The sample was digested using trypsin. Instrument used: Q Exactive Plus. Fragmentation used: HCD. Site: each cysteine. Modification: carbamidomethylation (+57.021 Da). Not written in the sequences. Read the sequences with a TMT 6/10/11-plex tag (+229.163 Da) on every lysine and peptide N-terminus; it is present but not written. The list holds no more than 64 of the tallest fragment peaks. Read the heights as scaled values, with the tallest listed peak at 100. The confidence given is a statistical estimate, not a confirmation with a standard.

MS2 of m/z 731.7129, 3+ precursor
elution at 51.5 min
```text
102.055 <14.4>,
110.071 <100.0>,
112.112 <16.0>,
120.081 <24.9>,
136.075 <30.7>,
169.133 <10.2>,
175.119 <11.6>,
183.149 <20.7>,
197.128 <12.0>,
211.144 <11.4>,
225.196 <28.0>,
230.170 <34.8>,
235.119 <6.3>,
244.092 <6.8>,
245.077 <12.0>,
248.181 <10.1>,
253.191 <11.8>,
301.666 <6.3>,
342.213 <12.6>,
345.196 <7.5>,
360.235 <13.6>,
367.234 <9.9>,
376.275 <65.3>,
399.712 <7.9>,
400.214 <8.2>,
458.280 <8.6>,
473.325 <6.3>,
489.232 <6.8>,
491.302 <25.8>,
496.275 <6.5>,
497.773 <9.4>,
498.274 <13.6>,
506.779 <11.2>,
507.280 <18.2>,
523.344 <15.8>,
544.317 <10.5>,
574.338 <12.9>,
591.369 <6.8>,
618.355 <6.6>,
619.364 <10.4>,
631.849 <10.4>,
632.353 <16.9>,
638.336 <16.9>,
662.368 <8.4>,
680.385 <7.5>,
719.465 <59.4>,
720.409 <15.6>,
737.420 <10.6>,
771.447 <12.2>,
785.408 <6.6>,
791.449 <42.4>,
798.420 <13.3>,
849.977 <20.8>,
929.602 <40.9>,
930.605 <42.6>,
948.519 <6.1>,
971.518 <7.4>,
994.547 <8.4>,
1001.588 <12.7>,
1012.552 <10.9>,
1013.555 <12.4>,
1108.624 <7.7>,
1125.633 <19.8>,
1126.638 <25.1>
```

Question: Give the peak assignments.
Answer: 102.06 is immonium E, 120.08 is immonium F, 136.08 is immonium Y, 230.17 is cleaved tag, 376.28 is y1, 489.23 is internal PIYD, 491.30 is y2, 574.34 is y3-CH4SO, 591.37 is b3, 638.34 is y3, 720.41 is b4, 785.41 is y4, 791.45 is b5, 1001.59 is b7

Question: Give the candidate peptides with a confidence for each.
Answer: VYVEAPIYDEFM(ox)DK
Posterior probability: 99%
Likely co-fragmented peptide: FLEISEATSNVNLLQQR, 3+, precursor 731.07. Ions: 175.12 is y1, 544.32 is y4, 619.36 is b3, 771.45 is y6, 948.52 is b6